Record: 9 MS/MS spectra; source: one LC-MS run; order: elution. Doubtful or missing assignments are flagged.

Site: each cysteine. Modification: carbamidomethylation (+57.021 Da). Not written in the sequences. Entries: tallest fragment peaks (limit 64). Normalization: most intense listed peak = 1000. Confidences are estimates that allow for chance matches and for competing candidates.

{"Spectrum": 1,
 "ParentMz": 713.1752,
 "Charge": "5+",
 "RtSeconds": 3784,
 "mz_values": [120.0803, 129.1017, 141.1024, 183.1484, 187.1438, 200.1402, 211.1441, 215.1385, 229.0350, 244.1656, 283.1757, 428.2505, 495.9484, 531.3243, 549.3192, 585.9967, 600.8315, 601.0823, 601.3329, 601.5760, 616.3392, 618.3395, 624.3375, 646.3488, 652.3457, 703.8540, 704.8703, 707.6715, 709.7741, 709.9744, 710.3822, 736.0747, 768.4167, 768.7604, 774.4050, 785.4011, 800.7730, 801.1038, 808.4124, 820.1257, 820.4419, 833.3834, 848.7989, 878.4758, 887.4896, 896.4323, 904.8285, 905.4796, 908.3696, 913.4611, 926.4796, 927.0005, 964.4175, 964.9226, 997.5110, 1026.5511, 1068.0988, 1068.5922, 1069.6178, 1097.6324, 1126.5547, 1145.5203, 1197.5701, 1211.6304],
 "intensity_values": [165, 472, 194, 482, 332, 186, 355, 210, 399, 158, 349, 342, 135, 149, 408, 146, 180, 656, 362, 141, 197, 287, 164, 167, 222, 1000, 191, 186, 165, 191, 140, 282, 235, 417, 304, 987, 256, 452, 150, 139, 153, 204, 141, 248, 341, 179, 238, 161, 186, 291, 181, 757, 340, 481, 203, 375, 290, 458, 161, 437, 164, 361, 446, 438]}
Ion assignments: 120.0803 [imm F], 283.1757 [internal PGK], 531.3243 [y5], 549.3192 [y10^2], 585.9967 [y16^3], 618.3395 [y17^3], 646.3488 [y6], 704.8703 [y13^2], 709.7741 [precursor-NH3^5], 709.9744 [precursor-NH3^5 13C], 736.0747 [y21^3], 768.4167 [y22^3], 774.4050 [y7], 800.7730 [y23^3], 801.1038 [y23^3 13C], 833.3834 [b7-NH3], 848.7989 [y25^3], 878.4758 [y16^2], 887.4896 [y8], 904.8285 [y27^3], 927.0005 [y17^2], 1068.0988 [y20^2], 1068.5922 [y20^2 13C], 1097.6324 [y10], 1145.5203 [b11-NH3]
Candidates, best first:
  QESFTKEPASGPPAPGKPPHISSHPLLQDLAATR (0.90)
Mods: none | Elemental formula: C158H249N45O49 | Theoretical neutral mass: 3560.8376 Da | Share of listed intensity explained: 38% | Species: Homo sapiens

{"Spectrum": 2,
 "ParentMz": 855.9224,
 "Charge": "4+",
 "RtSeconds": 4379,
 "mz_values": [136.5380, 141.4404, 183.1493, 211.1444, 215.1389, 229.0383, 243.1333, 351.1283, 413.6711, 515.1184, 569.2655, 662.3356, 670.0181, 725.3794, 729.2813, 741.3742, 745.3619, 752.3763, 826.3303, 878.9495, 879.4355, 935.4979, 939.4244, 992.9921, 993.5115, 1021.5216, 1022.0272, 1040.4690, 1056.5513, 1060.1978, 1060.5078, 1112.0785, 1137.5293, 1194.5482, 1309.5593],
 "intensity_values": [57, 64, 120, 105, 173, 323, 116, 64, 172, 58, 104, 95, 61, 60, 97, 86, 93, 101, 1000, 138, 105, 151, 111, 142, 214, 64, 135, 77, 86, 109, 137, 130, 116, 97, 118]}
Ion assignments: 183.1493 [internal PL-CO], 211.1444 [internal PL], 215.1389 [a2], 243.1333 [b2], 413.6711 [y6^2], 569.2655 [y9^2], 729.2813 [y5], 826.3303 [y6], 939.4244 [y7], 1040.4690 [y8], 1056.5513 [b22^2], 1060.1978 [y31^3], 1137.5293 [y9], 1194.5482 [y10], 1309.5593 [y11]
Candidates, best first:
  LEPLGPGSSGRPGKEPGEPGVLDGPTLPCCYAR (0.90)
Mods: only the fixed ones | Elemental formula: C147H234N42O48S2 | Theoretical neutral mass: 3419.6602 Da | Share of listed intensity explained: 53% | Species: Homo sapiens

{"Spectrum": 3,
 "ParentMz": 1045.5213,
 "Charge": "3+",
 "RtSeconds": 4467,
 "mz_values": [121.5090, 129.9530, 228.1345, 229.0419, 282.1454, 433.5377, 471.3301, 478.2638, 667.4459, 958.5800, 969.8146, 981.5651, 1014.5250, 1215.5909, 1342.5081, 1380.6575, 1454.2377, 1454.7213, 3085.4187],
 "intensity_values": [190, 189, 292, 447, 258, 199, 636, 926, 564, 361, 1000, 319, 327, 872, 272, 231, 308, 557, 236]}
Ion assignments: 228.1345 [b2], 282.1454 [internal PPS], 471.3301 [y4], 478.2638 [internal PPSPV], 667.4459 [y6], 958.5800 [y8], 969.8146 [y28^3], 1215.5909 [y23^2], 1454.2377 [y28^2]
Candidates, best first:
  VQPPSPVPPGADVSDSSDDESIYQPVPVKK (0.60)
  another sequence or form (0.40)

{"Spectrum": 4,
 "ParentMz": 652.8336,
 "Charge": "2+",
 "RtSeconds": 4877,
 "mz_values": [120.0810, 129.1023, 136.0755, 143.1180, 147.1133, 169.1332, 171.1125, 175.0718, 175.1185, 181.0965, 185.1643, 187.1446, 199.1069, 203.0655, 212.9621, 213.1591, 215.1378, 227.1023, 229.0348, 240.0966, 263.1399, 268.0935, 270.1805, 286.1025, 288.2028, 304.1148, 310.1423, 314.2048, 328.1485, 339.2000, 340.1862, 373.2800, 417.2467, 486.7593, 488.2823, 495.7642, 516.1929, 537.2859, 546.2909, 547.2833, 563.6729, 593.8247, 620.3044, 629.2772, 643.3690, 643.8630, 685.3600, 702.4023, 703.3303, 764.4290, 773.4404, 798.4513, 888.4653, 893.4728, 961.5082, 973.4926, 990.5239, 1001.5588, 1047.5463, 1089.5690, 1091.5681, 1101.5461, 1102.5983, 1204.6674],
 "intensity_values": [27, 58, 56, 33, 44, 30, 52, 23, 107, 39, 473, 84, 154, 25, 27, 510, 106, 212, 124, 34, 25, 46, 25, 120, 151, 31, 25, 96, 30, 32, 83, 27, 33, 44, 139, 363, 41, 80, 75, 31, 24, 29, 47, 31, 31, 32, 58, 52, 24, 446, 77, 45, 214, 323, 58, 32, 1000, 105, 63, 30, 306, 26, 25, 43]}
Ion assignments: 129.1023 [y1-H2O], 147.1133 [y1], 175.0718 [a2], 203.0655 [b2], 286.1025 [b3-H2O], 304.1148 [b3], 373.2800 [y3], 702.4023 [y6], 773.4404 [y7], 888.4653 [y8], 1001.5588 [y9], 1102.5983 [y10]
Candidates, best first:
  DSTLDAAEEIIK (0.90)
Mods: none | Elemental formula: C55H93N13O23 | Theoretical neutral mass: 1303.6507 Da | Share of listed intensity explained: 12% | Species: Homo sapiens
Likely interfering peptide: VLTPELYAELR (2+, m/z 652.37): 175.1185 [y1], 213.1591 [b2], 288.2028 [y2], 314.2048 [b3], 417.2467 [y3], 488.2823 [y4], 764.4290 [y6], 893.4728 [y7], 990.5239 [y8], 1091.5681 [y9]

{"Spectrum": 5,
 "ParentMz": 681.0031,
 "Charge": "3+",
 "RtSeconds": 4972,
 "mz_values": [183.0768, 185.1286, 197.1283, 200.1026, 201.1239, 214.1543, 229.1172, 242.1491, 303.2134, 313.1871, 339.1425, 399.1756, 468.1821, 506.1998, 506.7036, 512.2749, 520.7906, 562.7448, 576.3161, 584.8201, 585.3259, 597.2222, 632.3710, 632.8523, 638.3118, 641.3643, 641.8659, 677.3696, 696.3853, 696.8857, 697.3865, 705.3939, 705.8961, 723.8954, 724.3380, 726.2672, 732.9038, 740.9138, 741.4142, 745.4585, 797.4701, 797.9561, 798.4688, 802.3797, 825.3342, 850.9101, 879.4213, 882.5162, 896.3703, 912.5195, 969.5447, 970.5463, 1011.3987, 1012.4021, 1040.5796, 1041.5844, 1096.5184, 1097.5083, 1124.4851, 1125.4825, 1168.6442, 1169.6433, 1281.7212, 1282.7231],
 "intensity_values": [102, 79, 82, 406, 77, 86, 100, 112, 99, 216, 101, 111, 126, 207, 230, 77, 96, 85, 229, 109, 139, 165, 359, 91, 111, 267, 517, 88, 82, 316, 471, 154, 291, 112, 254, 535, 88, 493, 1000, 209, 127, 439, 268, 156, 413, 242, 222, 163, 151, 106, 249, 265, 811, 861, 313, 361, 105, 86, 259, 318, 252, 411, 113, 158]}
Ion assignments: 576.3161 [b7-H2O], 638.3118 [y11^2], 724.3380 [y13^2], 802.3797 [y15^2], 850.9101 [y16^2], 879.4213 [y17^2]
Candidates, best first:
  (ac)-AGLGPGVGDSEGGPRPLFCR (0.90)
Mods: acetylation on the N-terminus | Elemental formula: C87H137N27O28S | Theoretical neutral mass: 2039.9847 Da | Share of listed intensity explained: 8% | Species: Homo sapiens
Likely interfering peptide: SNHEEEVADLLAQIQASHITVERK (4+, m/z 680.10): 303.2134 [y2], 339.1425 [b3], 468.1821 [b4], 597.2222 [b5], 632.3710 [y5], 726.2672 [b6], 745.4585 [y6], 825.3342 [b7], 882.5162 [y7], 896.3703 [b8], 969.5447 [y8], 1011.3987 [b9], 1040.5796 [y9], 1124.4851 [b10], 1168.6442 [y10], 1281.7212 [y11]

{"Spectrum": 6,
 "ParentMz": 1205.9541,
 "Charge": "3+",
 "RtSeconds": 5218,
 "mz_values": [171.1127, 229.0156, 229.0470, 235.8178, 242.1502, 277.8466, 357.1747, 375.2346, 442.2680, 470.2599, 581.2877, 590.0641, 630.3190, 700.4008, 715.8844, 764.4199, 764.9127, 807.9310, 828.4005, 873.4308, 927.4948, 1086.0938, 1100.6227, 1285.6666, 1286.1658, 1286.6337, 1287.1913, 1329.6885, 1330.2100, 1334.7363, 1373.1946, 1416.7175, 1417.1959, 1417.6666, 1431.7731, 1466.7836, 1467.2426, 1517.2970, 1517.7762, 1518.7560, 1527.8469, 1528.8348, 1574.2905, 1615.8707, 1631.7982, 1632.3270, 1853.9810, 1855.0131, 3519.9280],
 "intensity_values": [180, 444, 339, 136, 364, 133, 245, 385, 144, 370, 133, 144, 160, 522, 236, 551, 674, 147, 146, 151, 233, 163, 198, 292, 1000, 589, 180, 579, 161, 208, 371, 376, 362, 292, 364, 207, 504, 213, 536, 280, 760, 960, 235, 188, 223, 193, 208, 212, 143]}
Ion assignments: 171.1127 [b2], 242.1502 [b3], 357.1747 [internal GALD], 375.2346 [y3], 442.2680 [a5], 470.2599 [b5], 700.4008 [y6], 715.8844 [y13^2], 764.4199 [y14^2], 807.9310 [y15^2], 927.4948 [y18^2], 1285.6666 [y25^2], 1527.8469 [y14], 1853.9810 [y18]
Candidates, best first:
  IGALDLTTSSSPTTTTQSPAASPPPHTGQIPLDLSR (0.90)
Mods: none | Elemental formula: C155H255N43O56 | Theoretical neutral mass: 3614.8428 Da | Share of listed intensity explained: 29% | Species: Homo sapiens

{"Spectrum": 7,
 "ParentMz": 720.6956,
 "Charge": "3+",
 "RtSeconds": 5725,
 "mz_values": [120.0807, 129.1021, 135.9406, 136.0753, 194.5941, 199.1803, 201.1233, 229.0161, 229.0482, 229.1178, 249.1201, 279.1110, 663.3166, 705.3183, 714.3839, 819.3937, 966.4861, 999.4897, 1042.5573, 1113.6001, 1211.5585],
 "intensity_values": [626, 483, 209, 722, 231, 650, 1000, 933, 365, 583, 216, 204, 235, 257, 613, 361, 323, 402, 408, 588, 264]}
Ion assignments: 201.1233 [a2], 229.1178 [b2], 714.3839 [y7], 966.4861 [y18^2], 1042.5573 [y10], 1113.6001 [y11]
Candidates, best first:
  DLLSWM(ox)DGIASQIGAADKPR (0.60)
  another sequence or form (0.40)

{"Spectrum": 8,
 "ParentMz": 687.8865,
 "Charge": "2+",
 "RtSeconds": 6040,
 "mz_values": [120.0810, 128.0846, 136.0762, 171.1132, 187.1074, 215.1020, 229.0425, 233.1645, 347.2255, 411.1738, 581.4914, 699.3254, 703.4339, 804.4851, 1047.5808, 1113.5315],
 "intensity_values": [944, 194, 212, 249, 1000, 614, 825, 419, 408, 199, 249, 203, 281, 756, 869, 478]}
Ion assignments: 171.1132 [internal IG], 187.1074 [a2], 215.1020 [b2], 347.2255 [y3], 703.4339 [y7], 804.4851 [y8], 1047.5808 [y10]
Candidates, best first:
  DVIGWTSGLVSIK (0.90)
Mods: none | Elemental formula: C63H103N15O19 | Theoretical neutral mass: 1373.7555 Da | Share of listed intensity explained: 53% | Species: Homo sapiens

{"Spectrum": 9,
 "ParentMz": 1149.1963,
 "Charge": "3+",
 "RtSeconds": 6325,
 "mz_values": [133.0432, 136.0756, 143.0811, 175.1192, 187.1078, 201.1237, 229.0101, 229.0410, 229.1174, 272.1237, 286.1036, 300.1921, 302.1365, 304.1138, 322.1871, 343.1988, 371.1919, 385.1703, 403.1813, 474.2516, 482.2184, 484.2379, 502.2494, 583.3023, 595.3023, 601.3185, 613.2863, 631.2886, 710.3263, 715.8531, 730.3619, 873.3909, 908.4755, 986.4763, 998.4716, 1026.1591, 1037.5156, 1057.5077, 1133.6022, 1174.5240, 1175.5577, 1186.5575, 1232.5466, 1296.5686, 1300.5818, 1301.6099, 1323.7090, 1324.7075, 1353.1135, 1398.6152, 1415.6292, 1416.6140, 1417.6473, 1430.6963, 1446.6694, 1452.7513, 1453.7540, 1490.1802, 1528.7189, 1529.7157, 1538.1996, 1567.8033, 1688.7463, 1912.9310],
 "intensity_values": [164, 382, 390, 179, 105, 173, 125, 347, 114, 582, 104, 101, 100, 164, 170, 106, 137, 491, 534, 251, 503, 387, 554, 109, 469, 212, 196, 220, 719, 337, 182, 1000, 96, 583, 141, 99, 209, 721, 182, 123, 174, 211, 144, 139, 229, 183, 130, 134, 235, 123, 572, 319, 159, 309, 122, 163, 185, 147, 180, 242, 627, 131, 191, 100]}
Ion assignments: 133.0432 [imm C(cam)], 136.0756 [imm Y], 143.0811 [b2], 175.1192 [y1], 272.1237 [b3], 300.1921 [internal SVI], 322.1871 [y2], 343.1988 [a4], 371.1919 [b4], 715.8531 [y10^2], 1174.5240 [y19^2], 1296.5686 [y21^2], 1353.1135 [y22^2], 1430.6963 [y10], 1538.1996 [y26^2]
Candidates, best first:
  AAEVPSSVIEDCDNVVTGGDPFYDRFPWFR (0.90)
Mods: only the fixed ones | Elemental formula: C155H221N39O49S | Theoretical neutral mass: 3444.5721 Da | Share of listed intensity explained: 24% | Species: Homo sapiens

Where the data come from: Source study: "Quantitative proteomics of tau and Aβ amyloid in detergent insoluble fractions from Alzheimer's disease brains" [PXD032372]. Sampled organism(s): Homo sapiens. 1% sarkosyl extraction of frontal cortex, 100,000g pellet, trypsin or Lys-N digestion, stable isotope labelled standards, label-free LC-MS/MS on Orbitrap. Proteolysis was carried out with trypsin. Mass spectrometer: Orbitrap Eclipse. Fragmentation method: HCD.